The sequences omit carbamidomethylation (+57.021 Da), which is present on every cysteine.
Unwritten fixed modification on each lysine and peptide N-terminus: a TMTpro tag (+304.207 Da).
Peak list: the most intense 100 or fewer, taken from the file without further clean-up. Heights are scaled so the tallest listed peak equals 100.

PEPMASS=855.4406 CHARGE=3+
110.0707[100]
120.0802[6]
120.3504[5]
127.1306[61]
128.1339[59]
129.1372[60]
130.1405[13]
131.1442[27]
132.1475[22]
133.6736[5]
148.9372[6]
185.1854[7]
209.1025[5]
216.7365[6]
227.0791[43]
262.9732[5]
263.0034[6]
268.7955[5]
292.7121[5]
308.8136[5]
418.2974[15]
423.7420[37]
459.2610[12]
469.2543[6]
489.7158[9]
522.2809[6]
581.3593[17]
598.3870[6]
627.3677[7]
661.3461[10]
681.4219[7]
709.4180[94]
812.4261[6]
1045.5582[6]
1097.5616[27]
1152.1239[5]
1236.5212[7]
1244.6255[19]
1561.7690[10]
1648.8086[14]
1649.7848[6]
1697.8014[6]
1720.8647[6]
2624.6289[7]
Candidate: LYQHASGGTTFGEVTIEFFR (confidence 0.90)
PTMs: only the fixed ones; Formula: C112[13C]7H175N27[15N]2O34; Theoretical neutral mass: 2563.3032 Da; Share of listed intensity explained: 75%; Bond coverage: 9 of 19; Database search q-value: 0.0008
Fragment matches:
immonium H 110.07
b3 709.42
tag reporter 127.13
tag reporter 129.14
tag reporter 128.13
b4++ 423.74
tag reporter 131.14
y9 1097.56
tag reporter 132.15
y10 1244.63
b2 581.36
b1 418.30
tag reporter 130.14
b5++ 459.26
a3 681.42
y6 812.43
immonium F 120.08
b7-H2O++ 522.28
y3 469.25
internal HA 209.10

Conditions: Protease used: trypsin. Instrument for these spectra: Orbitrap Exploris 480. Fragment m/z values are singly charged equivalents where a charge could be assigned, and as recorded otherwise.